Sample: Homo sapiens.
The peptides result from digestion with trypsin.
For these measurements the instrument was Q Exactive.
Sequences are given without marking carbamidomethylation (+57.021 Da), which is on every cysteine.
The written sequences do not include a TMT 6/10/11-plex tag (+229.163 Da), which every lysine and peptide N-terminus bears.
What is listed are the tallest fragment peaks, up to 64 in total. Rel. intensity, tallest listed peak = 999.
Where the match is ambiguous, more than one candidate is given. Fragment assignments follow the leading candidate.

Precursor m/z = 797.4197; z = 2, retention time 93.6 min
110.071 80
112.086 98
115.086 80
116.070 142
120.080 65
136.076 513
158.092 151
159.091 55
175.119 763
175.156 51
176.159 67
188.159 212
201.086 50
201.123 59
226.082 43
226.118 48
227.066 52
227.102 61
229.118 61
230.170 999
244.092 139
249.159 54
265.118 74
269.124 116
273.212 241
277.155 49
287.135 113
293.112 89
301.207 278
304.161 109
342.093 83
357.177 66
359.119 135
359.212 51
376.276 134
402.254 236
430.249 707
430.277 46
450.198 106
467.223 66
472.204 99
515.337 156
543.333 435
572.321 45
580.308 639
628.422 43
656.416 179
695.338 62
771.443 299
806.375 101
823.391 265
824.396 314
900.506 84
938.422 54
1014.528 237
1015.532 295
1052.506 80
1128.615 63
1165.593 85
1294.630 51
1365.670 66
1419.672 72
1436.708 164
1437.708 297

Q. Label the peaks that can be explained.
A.
m/z 112.086: immonium R-NH3
m/z 136.076: immonium Y
m/z 158.092: y1-NH3
m/z 175.119: y1
m/z 201.123: int(ID-CO)
m/z 229.118: int(ID)
m/z 230.170: cleaved tag
m/z 244.092: int(DQ)
m/z 249.159: int(LY-CO)
m/z 265.118: int(YE-CO)
m/z 273.212: a1
m/z 277.155: int(LY)
m/z 287.135: y2-NH3
m/z 293.112: int(YE)
m/z 301.207: b1
m/z 304.161: y2
m/z 357.177: int(IDQ)
m/z 359.119: int(DQD)
m/z 402.254: a2
m/z 430.249: b2
m/z 450.198: y3-NH3
m/z 467.223: y3
m/z 472.204: int(IDQD)
m/z 515.337: a3
m/z 543.333: b3
m/z 580.308: y4
m/z 628.422: a4
m/z 656.416: b4
m/z 695.338: y5
m/z 771.443: b5
m/z 823.391: y6
m/z 938.422: y7
m/z 1014.528: b7
m/z 1015.532: b7+i

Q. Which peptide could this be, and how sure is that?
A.
- AEIIDQDLYER (confidence 99%)

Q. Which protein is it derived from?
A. Epiplakin (EPPK1, P58107), residues 575 to 585.

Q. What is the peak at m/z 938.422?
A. m/z 938.422 is due to y7, that is, the last 7 residues (DQDLYER), charge 1+.

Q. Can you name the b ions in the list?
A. b1, b2, b3, b4, b5 and b7.